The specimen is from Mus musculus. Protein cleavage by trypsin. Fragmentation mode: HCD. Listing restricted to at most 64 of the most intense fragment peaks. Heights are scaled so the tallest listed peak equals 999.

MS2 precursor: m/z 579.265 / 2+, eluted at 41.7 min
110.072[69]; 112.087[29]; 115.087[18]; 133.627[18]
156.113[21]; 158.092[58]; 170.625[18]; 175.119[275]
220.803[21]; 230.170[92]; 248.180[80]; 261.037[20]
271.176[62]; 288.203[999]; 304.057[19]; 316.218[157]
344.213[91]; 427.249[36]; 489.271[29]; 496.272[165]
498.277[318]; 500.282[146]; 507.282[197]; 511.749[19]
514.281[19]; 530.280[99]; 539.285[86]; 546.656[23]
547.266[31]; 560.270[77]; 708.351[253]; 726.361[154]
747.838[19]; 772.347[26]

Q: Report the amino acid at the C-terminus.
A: It is arginine (R).

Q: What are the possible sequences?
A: [TMT6plex]-NM[Oxidation]S[Phospho]PDLR, probability 99%

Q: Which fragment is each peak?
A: y1 175.119 | y2 288.203 | y4 500.282 | b1 344.213 | y1-NH3 158.092 | y2-NH3 271.176 | b2-CH4SO 427.249 | b3-H3PO4 560.270 | b5-H3PO4 772.347 | a1 316.218 | precursor-H3PO4++ 530.280 | precursor-CH4SO++ 547.266 | imm R-NH3 112.087 | cleaved tag 230.170

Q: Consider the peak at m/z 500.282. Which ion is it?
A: m/z 500.282 represents y4, namely the last 4 residues (PDLR), charge 1+.

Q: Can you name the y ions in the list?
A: y1, y2 and y4.

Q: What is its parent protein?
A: Gamma-adducin (Add3, Q9QYB5), residues 40 to 46.